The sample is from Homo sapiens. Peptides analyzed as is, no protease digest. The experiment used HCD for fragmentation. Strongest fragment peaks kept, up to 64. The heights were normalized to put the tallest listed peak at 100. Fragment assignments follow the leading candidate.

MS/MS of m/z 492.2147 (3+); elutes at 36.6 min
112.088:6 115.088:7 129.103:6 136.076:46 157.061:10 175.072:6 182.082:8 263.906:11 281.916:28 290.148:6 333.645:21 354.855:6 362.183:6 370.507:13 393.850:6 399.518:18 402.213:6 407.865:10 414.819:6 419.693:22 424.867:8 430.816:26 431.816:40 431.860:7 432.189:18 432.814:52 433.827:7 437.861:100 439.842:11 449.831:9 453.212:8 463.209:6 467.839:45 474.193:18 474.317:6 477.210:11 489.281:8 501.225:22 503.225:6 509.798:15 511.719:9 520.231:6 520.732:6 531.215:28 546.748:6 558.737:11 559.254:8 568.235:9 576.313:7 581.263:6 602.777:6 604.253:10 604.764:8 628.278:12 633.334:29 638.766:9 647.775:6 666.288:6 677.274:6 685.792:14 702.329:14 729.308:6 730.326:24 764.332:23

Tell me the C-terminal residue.
Tyrosine, symbol Y.

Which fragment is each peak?
112.09 (imm(R-NH3)), 136.08 (imm(Y)), 175.07 (a2), 182.08 (y1), 453.21 (y3), 474.19 (b4), 501.23 (y8^2+), 511.72 (b9^2+), 531.22 (b5), 558.74 (y9^2+), 568.24 (y4), 628.28 (y10-NH3^2+), 638.77 (b11-NH3^2+), 685.79 (y11-NH3^2+), 764.33 (y6-NH3)

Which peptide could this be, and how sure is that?
1. SDRDGYGRDRDY | 99%

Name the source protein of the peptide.
RNA-binding motif protein, X chromosome (RBMX, P38159), residues 261 to 272.